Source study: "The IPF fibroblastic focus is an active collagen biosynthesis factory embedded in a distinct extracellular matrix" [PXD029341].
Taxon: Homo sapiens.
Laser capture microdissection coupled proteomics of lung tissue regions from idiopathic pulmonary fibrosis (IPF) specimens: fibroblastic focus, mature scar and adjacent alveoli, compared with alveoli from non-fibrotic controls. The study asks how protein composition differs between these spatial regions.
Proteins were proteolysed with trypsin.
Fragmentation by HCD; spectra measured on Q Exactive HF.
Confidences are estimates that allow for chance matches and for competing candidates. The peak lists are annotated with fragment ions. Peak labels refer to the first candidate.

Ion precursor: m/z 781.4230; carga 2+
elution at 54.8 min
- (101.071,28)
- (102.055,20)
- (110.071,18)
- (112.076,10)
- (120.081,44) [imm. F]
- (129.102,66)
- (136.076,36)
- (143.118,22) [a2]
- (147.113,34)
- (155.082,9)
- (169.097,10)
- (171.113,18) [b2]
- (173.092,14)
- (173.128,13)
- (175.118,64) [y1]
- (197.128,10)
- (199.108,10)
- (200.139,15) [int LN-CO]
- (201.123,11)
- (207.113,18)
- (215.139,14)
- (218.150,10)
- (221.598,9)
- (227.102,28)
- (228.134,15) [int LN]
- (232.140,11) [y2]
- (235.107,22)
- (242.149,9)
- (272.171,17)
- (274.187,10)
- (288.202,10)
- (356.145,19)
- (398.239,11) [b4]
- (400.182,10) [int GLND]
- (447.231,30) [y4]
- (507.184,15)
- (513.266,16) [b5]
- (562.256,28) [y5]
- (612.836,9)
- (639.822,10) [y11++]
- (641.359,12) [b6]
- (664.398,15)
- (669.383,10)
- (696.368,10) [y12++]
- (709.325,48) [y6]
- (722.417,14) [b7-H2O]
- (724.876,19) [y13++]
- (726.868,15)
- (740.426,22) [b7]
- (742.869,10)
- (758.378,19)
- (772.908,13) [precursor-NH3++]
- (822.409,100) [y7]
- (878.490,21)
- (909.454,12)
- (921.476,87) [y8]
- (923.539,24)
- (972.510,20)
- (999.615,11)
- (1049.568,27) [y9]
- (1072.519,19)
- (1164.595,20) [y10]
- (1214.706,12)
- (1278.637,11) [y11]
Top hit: LGLNDKVLFDNTGR
Conf.: very strong, 99%
PTMs: none; Error: +3.5 ppm; Matched intensity: 50%; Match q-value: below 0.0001; Protein match: AP-1 complex subunit mu-1 (AP1M1, Q9BXS5); Position in protein: 212-225; Organism: Homo sapiens